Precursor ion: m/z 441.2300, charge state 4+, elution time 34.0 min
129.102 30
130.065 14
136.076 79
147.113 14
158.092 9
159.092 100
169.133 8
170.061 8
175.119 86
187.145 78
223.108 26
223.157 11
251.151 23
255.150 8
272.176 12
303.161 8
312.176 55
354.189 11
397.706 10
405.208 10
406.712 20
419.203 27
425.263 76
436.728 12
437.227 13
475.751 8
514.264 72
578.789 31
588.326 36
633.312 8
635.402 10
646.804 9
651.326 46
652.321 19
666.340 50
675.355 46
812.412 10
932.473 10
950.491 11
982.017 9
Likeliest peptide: ERLDHWIHSYLHR
How sure: 0.99
Mods: none | Error: +2.8 ppm | Matched intensity: 71% | Species: Mus musculus | Measured neutral mass: 1760.891 Da | Order taken from the database: E1-D4
Peaks accounted for: 175.12 y(1); 312.18 y(2); 425.26 y(3); 588.33 y(4); 675.36 y(5); 812.41 y(6); 406.71 y(6)++; 514.26 b(4); 651.33 b(5); 419.20 b(6)++; 950.49 b(7); 475.75 b(7)++; 158.09 y(1)-NH3; 397.71 y(6)-H2O++; 633.31 b(5)-H2O; 932.47 b(7)-H2O; 578.79 b(9)-H2O++; 436.73 precursor-H2O++++; 223.16 internal-IH-CO; 251.15 internal-IH; 437.23 internal-HWI; 136.08 immonium Y; 159.09 immonium W

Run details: The sample derives from Mus musculus. The study asks how glucose availability shapes the cargo of extracellular vesicles released by gastric cancer cells. GAN-KP mouse gastric cancer cells were cultured in normal glucose, high glucose or long-term high glucose (a model of chronic diabetes), and EVs from the conditioned media were profiled by proteomics and transcriptomics. Recorded for this sample: strain: GAN-KP gastric cancer cells; material: extracellular vesicles from conditioned medium. The protease used was trypsin. Instrument of acquisition: Q Exactive.